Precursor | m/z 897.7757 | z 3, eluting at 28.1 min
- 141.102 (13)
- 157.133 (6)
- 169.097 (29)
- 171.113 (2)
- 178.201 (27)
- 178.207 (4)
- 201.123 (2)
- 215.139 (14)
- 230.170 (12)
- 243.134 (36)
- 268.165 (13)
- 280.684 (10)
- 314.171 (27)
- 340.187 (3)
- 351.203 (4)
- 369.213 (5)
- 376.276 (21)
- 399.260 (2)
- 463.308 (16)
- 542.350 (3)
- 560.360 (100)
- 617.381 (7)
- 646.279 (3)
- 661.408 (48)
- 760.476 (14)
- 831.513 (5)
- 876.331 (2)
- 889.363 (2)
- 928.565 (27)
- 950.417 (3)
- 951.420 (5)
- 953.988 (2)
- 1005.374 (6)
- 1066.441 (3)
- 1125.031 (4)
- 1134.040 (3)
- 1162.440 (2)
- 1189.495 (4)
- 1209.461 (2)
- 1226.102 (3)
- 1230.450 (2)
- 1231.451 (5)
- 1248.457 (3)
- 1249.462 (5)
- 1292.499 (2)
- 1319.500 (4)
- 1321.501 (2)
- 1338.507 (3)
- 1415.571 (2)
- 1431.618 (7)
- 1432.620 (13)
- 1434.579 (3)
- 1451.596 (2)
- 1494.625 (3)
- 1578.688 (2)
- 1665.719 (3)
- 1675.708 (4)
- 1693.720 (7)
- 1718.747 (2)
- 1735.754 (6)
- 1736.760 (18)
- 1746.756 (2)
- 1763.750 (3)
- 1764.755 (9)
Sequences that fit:
- LEAIEDDSGRETDSSSAPAVTPSK[TMT6plex]: probable, 90%
PTMs: a TMT 6/10/11-plex tag on K24; Molecular formula: C108[13C]4H184N29[15N]O46; Calculated mass: 2690.3086 Da; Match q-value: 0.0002; Protein's organism: Mus musculus; Precursor neutral mass: 2690.305 Da
Peak labels: 560.360 (y3) | 661.408 (y4) | 243.134 (b2) | 169.097 (AP internal) | 928.565 (y7) | 314.171 (b3) | 376.276 (y1) | 463.308 (y2) | 215.139 (a2) | 760.476 (y5) | 141.102 (AP-CO internal) | 268.165 (PAV internal) | 230.170 (cleaved tag) | 280.684 (y3++) | 1431.618 (b13) | 1735.754 (a17) | 369.213 (PAVT internal) | 831.513 (y6) | 542.350 (y3-H2O) | 1763.750 (b17) | 201.123 (VT internal) | 171.113 (AV internal)

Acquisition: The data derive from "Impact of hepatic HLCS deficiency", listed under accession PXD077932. The origin of the sample is Mus musculus. Conditions of this sample: run type: fraction series; material: liver; genotype: Hlcs floxed; time: 24 h fasted; tmt mix: eGFP-injected control and iCre-injected Hlcs liver knockout; fraction: 2. Proteolysis was carried out with trypsin. The spectra come from Orbitrap Fusion Lumos, and fragmentation was by HCD.